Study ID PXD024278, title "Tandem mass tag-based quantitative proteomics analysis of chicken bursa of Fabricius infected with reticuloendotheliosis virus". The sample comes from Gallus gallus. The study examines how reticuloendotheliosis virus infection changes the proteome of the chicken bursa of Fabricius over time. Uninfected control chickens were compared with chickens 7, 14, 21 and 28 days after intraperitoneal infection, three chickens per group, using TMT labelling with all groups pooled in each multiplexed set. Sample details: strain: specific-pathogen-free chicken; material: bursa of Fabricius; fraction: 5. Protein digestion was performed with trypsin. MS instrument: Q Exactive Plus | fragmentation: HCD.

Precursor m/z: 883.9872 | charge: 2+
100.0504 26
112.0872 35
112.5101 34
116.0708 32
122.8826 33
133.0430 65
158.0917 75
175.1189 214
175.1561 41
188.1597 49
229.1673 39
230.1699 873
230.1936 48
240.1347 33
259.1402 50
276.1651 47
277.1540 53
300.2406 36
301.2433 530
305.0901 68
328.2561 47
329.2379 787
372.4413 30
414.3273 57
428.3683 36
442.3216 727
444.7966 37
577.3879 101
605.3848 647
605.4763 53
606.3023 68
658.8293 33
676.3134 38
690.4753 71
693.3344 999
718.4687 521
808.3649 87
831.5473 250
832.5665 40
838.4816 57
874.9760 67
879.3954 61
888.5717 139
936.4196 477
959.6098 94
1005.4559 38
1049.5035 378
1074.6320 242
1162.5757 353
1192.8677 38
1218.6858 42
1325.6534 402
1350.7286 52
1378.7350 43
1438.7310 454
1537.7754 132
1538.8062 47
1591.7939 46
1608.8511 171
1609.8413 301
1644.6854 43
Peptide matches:
1) (tmt)-VLYLLGADSGC(cam)ITR (confidence 0.99)
Mods: a TMT 6/10/11-plex tag on the N-terminus and carbamidomethylation on C11
Share of listed intensity explained: 86%
Cleavages seen: 13 of 13
Source protein: NADH-ubiquinone oxidoreductase 75 kDa subunit, mitochondrial (NDUFS1, A0A8V1AA37)
Location: 602-615
Protein's organism: Gallus gallus
Annotation: {"y1": 175.1189, "y2": 276.1651, "y5": 606.3023, "y6": 693.3344, "y7": 808.3649, "y8": 879.3954, "y9": 936.4196, "y10": 1049.5035, "y11": 1162.5757, "y12": 1325.6534, "y13": 1438.7310, "b1": 329.2379, "b2": 442.3216, "b3": 605.3848, "b4": 718.4687, "b5": 831.5473, "b6": 888.5717, "b7": 959.6098, "b8": 1074.6320, "b10": 1218.6858, "b11": 1378.7350, "y1-NH3": 158.0917, "y2-NH3": 259.1402, "y6-NH3": 676.3134, "a1": 301.2433, "a2": 414.3273, "a3": 577.3879, "a4": 690.4753, "a11": 1350.7286, "precursor-H2O++": 874.9760, "int. LY": 277.1540, "int. SGC(cam)": 305.0901, "Imm-R-NH3": 112.0872, "Imm-C(cam)": 133.0430, "tag ion": 230.1699}